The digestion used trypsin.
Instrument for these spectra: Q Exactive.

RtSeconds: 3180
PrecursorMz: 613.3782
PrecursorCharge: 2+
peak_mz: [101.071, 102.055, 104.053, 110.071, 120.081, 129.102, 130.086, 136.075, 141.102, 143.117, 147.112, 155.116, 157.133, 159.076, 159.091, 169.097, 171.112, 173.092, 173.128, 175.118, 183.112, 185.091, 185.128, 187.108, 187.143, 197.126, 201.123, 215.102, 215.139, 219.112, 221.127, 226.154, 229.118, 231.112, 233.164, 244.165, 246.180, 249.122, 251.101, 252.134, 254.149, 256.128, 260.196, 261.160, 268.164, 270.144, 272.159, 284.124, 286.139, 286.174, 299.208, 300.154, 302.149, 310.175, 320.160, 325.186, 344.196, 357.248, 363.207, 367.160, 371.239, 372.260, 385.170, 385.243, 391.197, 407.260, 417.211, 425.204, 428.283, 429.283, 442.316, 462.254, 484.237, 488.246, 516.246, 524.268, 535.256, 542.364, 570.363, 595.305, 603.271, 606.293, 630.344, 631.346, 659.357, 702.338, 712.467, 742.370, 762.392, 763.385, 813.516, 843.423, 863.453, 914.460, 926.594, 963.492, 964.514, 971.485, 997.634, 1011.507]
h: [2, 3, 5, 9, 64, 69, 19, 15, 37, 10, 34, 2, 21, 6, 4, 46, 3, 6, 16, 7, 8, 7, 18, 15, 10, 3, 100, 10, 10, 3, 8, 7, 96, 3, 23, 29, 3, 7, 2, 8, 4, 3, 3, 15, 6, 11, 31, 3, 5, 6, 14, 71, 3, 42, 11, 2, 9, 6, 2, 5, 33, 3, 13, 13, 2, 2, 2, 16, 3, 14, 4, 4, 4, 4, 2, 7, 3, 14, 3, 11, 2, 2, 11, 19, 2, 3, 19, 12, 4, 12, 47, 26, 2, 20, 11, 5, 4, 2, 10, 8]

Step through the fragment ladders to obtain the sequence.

The precursor m/z of 613.3782 at charge 2+ translates to a neutral mass of 1224.742 Da.

y ladder as read from the C-terminus, with water plus a proton (19.018) as the base:
y1 147.112: +128.094 = K
y2 244.165: +97.053 = P
y3 372.260: +128.095 = K
y4 429.283: +57.023 = G
y5 542.364: +113.081 = L/I
y7 712.467: +170.103 = possibly A + V, or G + L/I (order not shown)
y8 813.516: +101.049 = T
y9 926.594: +113.078 = L/I
y10 997.634: +71.040 = A
Spacing between the final y ion and MH+: 228.12 = possibly D + L/I, or E + V (order not shown)

b ladder, read from the N-terminal end, beginning with a proton (1.007):
b2 229.118: +228.111 = possibly D + L/I, or E + V, or M + P (order not shown)
b3 300.154: +71.036 = A

Partial sequence: <gap 228.111>ALT<gap 170.103>LGKPK. Any L could be I.

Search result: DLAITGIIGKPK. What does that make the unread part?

228.111: DL, 228.111 by calculation
170.103: GI, 170.106 by calculation
The peptide's calculated mass is 1224.744 Da.

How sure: 0.99
Identified fragments: 129.102: y1-H2O; 130.086: y1-NH3; 147.112: y1; 201.123: a2; 226.154: y2-H2O; 229.118: b2; 244.165: y2; 268.164: internal AIT-H2O; 272.159: a3; 286.174: internal AIT; 299.208: internal IGK; 300.154: b3; 372.260: y3; 385.243: internal ITGI; 407.260: y8++; 429.283: y4; 542.364: y5; 712.467: y7; 813.516: y8; 926.594: y9; 997.634: y10
Further peaks fit a co-eluting peptide: VDPATFAVDYK/2 at m/z 613.31, with 215.102: b2; 310.175: y2; 425.204: y3; 484.237: b5; 524.268: y4; 595.305: y5; 702.338: b7; 742.370: y6; 843.423: y7; 914.460: y8; 1011.507: y9